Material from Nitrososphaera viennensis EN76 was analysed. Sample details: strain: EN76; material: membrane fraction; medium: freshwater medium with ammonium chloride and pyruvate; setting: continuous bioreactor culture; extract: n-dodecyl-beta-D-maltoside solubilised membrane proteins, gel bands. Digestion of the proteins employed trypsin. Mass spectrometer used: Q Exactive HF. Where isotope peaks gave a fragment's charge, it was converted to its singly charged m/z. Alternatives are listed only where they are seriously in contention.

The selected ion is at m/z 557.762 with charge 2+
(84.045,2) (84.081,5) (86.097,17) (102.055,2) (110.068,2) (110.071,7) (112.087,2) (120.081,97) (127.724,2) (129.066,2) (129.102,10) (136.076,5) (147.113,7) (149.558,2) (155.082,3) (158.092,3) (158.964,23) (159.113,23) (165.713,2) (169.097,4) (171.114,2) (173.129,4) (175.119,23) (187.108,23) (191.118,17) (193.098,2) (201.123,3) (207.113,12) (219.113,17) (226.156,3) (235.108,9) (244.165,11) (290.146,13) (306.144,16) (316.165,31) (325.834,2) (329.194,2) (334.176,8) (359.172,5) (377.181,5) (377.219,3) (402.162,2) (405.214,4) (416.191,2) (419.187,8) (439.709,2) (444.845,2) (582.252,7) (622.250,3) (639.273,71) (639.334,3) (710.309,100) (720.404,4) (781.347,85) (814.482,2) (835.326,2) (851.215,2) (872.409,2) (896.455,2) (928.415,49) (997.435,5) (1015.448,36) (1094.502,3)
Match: VSFAAGYEDR, 99%
Modifications: none; Theoretical neutral mass: 1113.5091 Da; Intensity explained: 83%; Protein: Exo-alpha-sialidase (NVIE_022460, A0A060HTT7); Protein's organism: Nitrososphaera viennensis; Observed mass: 1113.509 Da; Stretches of unproven order: none
Assigned peaks: immonium E-H2O (84.045), immonium E (102.055), immonium R-NH3 (112.087), immonium F (120.081), int(AG) (129.066), immonium Y (136.076), y1-NH3 (158.092), a2 (159.113), b2-H2O (169.097), y1 (175.119), b2 (187.108), int(FA-CO) (191.118), int(SF-CO) (207.113), int(FA) (219.113), int(SF) (235.108), y2 (290.146), int(SFA) (306.144), b3-H2O (316.165), b3 (334.176), int(SFAA) (377.181), a4 (377.219), y3-NH3 (402.162), b4 (405.214), y3 (419.187), y4 (582.252), y5-NH3 (622.250), y5 (639.273), y6 (710.309), y7 (781.347), y8 (928.415), y9-H2O (997.435), y9 (1015.448)